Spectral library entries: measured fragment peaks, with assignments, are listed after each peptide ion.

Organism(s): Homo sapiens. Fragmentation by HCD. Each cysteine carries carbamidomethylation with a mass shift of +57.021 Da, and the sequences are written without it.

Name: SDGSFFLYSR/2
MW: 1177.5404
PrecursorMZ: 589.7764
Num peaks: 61
115.051 98
118.603 17
120.081 314 Imm-F
129.102 19
130.086 34
131.082 26
136.076 127 Imm-Y
137.458 17
140.412 19
143.118 24
145.062 22 GS internal
157.061 247
158.093 21 y1-NH3
169.135 20
171.149 27
175.072 270 a2
175.120 179 y1
199.182 21
203.067 388 b2
207.114 29
227.176 38
229.156 135
235.144 23
242.078 35 b3-H2O
245.123 20 y2-NH3
249.098 119
260.088 163 b3
262.151 186 y2
267.147 39 FF-CO internal
274.120 78
283.103 38
295.146 29 FF internal
301.115 95
302.100 24
311.099 81
319.127 21 a4
329.110 142 b4-H2O
347.119 93 b4
362.182 220
408.191 27 y3-NH3
416.721 20 y6 2+
425.215 405 y3
431.152 21
448.183 76
458.167 78
466.195 34
476.175 90 b5-H2O
479.744 25 y8-H2O 2+
488.277 24
538.300 517 y4
613.261 22
623.257 30
685.369 999 y5
750.259 22
832.438 695 y6
834.416 20
838.425 26
919.468 231 y7
952.468 21
976.493 651 y8
1091.534 38
Confidence in the match: confident

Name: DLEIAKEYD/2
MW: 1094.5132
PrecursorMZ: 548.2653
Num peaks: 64
120.081 85
129.103 290
130.086 39
134.045 101 y1
136.076 205 Imm-Y
141.103 23
147.113 38
157.097 16
175.120 42
183.113 63
185.092 17
197.129 43
200.140 125 AK internal
201.124 999 a2
215.139 56 LE-CO internal
227.103 16
229.119 380 b2
240.134 51 KE-H2O internal
243.134 45 LE internal
247.108 42
258.146 17 KE internal
265.119 31 EY-CO internal
275.102 21 EY-H2O internal
293.114 21 EY internal
297.109 38 y2
311.171 29 AKE-H2O internal
313.224 31 IAK internal
314.171 19 EIA internal
329.183 53 AKE internal
340.151 18 b3-H2O
358.161 198 b3
408.138 22 y3-H2O
421.208 24 KEY internal
424.257 35
426.150 20 y3
442.267 112 EIAK internal
449.202 26
471.247 22 b4
492.245 42 AKEY internal
503.283 20
530.281 19
535.294 22
542.289 34
553.298 83
554.242 122 y4
561.255 36
571.309 72
594.337 22
602.351 18
605.333 41
607.275 37 y5-H2O
625.284 219 y5
672.831 30
692.306 17
692.892 23
716.365 30
721.356 45
734.373 39
738.367 148 y6
768.431 20
781.410 24 b7-H2O
799.420 49 b7
849.401 65 y7-H2O
867.410 122 y7
Confidence in the match: confident